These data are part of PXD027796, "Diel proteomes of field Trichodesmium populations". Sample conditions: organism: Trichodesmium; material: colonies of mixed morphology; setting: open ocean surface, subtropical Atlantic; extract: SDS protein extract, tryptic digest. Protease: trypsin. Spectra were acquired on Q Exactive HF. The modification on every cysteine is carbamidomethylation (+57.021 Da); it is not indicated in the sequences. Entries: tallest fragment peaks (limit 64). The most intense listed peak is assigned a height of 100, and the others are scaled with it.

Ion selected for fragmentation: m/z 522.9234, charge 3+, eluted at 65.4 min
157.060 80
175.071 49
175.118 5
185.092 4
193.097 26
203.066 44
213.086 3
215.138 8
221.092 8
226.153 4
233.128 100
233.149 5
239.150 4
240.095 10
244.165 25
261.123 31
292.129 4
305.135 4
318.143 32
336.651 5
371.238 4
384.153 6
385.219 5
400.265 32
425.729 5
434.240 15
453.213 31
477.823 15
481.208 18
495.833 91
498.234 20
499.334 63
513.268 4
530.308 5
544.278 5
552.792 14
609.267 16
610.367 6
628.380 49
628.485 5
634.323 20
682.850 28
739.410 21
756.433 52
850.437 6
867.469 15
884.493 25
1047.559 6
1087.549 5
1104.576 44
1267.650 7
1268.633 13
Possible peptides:
1) SDPYGYQQEVRPK - 0.99
Modified residues: none | Formula: C69H103N19O23 | Monoisotopic mass: 1565.7474 Da | Error: +0.6 ppm | Matched intensity: 71% | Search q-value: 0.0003 | Measured neutral mass: 1565.748 Da | Stretches of unproven order: S1-D2, P12-K13
Peak assignments: {"175.071": "a2", "185.092": "int(DP-CO)", "193.097": "int(YG-CO)", "203.066": "b2", "213.086": "int(DP)", "221.092": "int(YG)", "226.153": "y2-H2O", "233.128": "int(PY-CO)", "244.165": "y2", "261.123": "int(PY)", "292.129": "int(YQ)", "318.143": "int(PYG)", "384.153": "int(YGY)", "385.219": "int(EVR)", "400.265": "y3", "434.240": "y7-NH3^2+", "481.208": "int(PYGY)", "499.334": "y4", "544.278": "y9-NH3^2+", "552.792": "y9^2+", "609.267": "int(PYGYQ)", "610.367": "y5-H2O", "628.380": "y5", "634.323": "y10^2+", "682.850": "y11^2+", "739.410": "y6-NH3", "756.433": "y6", "867.469": "y7-NH3", "884.493": "y7", "1047.559": "y8", "1087.549": "y9-NH3", "1104.576": "y9", "1267.650": "y10"}